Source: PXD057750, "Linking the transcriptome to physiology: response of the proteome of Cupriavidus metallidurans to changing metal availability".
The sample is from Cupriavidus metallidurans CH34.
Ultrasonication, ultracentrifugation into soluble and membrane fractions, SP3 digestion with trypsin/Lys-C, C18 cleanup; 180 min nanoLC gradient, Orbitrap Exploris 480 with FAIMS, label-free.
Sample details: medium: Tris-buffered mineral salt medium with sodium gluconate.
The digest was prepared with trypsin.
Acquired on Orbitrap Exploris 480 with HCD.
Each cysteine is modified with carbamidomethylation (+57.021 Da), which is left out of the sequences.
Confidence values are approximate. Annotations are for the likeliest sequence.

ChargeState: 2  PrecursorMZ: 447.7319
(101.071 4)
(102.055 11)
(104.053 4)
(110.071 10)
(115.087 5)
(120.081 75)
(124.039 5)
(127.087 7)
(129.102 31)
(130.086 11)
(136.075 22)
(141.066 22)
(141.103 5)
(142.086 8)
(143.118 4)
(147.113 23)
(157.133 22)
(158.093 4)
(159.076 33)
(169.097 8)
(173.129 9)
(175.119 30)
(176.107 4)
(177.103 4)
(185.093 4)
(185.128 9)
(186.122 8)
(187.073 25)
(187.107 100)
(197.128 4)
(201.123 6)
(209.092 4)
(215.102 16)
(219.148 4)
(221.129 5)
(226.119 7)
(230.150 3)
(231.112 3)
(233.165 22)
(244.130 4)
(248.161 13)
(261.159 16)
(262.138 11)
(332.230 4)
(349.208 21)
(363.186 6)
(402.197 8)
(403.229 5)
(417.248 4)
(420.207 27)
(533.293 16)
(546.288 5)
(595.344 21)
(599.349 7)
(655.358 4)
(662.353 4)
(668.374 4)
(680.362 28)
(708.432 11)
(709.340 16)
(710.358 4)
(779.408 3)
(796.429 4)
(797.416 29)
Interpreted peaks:
  147.113 y1 +K
  262.138 y2 +D
  363.186 y3 +T
  420.207 y4 +G
  533.293 y5 +L
  680.362 y6 +F
  215.102 b2 +DV
  129.102 y1-H2O
  130.086 y1-NH3
  244.130 y2-H2O
  402.197 y4-H2O
  662.353 y6-H2O
  187.107 a2
  417.248 internal VFLG
  120.081 imm F
Possible sequences:
1. DVFLGTDK [secure]
PTMs: none; Molecular formula: C40H63N9O14; Calculated mass: 893.4494 Da; Mass error: -0.2 ppm; Protein's organism: Cupriavidus metallidurans; Observed mass: 893.449 Da; Order not shown by the fragments: D1-V2
Further peaks fit a co-eluting peptide: GELFVTTK [z=2] - b2 187.073, y2 248.161, y3 349.208, b5 546.288, y5 595.344, y6 708.432